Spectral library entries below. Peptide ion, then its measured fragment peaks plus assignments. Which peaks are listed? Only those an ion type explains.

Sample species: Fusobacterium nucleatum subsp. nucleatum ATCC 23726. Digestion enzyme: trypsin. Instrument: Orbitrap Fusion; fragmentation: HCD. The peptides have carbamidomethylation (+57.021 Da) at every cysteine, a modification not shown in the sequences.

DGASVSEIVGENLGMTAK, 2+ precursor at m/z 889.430
147.113 34 y1
173.056 39 b2
200.140 64 y2-H2O
218.151 30 y2
226.083 31 b3-H2O
244.093 100 b3
301.115 16 GEN internal
313.115 100 b4-H2O
319.198 31 y3
330.167 17 SEI internal
331.126 28 b4
361.152 16 GMTA internal
412.184 24 b5-H2O
414.199 16 GENL internal
450.239 16 y4
507.261 49 y5
620.345 23 y6
734.389 26 y7
920.453 74 y9
1019.521 53 y10
1132.604 21 y11
1348.680 27 y13
P(correct): 0.90

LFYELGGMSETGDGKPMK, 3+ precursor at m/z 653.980
228.134 26 LGG internal
233.165 100 a2
261.160 43 b2
278.154 12 y2
283.177 19 GKP internal
375.206 93 y3
440.182 13 FYE internal
560.323 32 y5
647.793 11 y13++
675.352 9 y6
732.369 41 y7
833.409 76 y8
962.459 17 y9
1049.493 36 y10
1237.559 10 y12
1294.575 32 y13
P(correct): 0.99

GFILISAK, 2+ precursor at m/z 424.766
101.107 1 immonium K
120.081 79 immonium F
129.102 19 y1-H2O
130.086 12 y1-NH3
131.082 3 SA-CO internal
147.113 32 y1
159.077 3 SA internal
177.102 100 a2
199.181 36 IL-CO internal
200.140 5 y2-H2O
201.124 6 y2-NH3
205.098 19 b2
218.150 25 y2
227.176 33 IL internal
254.150 7 ISA-H2O internal
272.161 3 ISA internal
287.172 4 y3-H2O
305.183 67 y3
314.208 8 y6-NH3++
318.182 5 b3
340.260 2 ILI internal
385.245 3 LISA internal
400.256 3 y4-H2O
418.267 33 y4
427.292 2 ILIS internal
531.351 30 y5
644.435 12 y6
P(correct): 0.99

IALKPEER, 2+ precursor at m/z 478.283
102.055 1 immonium E
157.134 23 a2
158.093 2 y1-NH3
175.119 17 y1
185.129 25 b2
199.108 2 PE-CO internal
227.103 5 PE internal
242.187 10 LK internal
265.633 4 y4++
287.136 2 y2-NH3
304.162 28 y2
321.167 3 y5-NH3++
329.680 11 y5++
356.146 4 PEE internal
386.223 1 y6++
421.741 8 y7++
433.205 3 y3
512.246 2 y4-H2O
513.232 10 y4-NH3
530.258 100 y4
641.328 2 y5-NH3
658.353 25 y5
771.437 25 y6
842.475 14 y7
P(correct): 0.99

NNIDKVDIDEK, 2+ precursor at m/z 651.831
129.102 55 y1-H2O
130.086 22 y1-NH3
147.113 39 y1
200.140 12 NI-CO internal
201.099 12 a2
201.124 5 ID-CO internal
212.067 41 b2-NH3
228.135 17 NI internal
229.094 100 b2
229.119 7 ID internal
244.130 15 DK internal
245.077 10 DE internal
258.145 62 y2-H2O
276.156 48 y2
325.151 7 b3-NH3
342.178 19 b3
343.199 7 DKV internal
344.146 6 DID internal
357.214 4 IDK internal
391.184 24 y3
440.179 7 b4-NH3
443.215 5 VDID internal
456.283 7 IDKV internal
457.205 7 b4
458.226 11 DKVD internal
481.245 6 y8++
504.268 29 y4
594.811 5 y10++
619.295 36 y5
643.321 6 precursor-NH3++
667.346 6 b6-NH3
684.373 8 b6
700.353 5 y6-H2O
718.364 41 y6
782.370 6 b7-NH3
799.403 11 b7
846.459 21 y7
943.475 7 y8-H2O
944.466 4 y8-NH3
961.486 47 y8
1027.507 6 b9
1074.569 14 y9
P(correct): 0.99

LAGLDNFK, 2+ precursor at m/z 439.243
120.081 23 immonium F
129.102 36 y1-H2O
130.086 20 y1-NH3
143.118 21 GL-CO internal
147.113 40 y1
157.134 100 a2
171.113 22 GL internal
185.129 36 b2
202.083 5 DN-CO internal
230.077 28 DN internal
234.124 16 NF-CO internal
242.150 13 b3
262.119 6 NF internal
276.171 6 y2-H2O
286.140 14 GLD internal
294.182 47 y2
343.162 8 LDN internal
357.178 7 AGLD internal
377.146 6 DNF internal
391.198 18 y3-NH3
400.184 11 GLDN internal
408.225 33 y3
506.225 15 y4-NH3
523.252 31 y4
636.336 9 y5
676.331 6 y6-NH3
693.358 42 y6
764.395 35 y7
P(correct): 0.99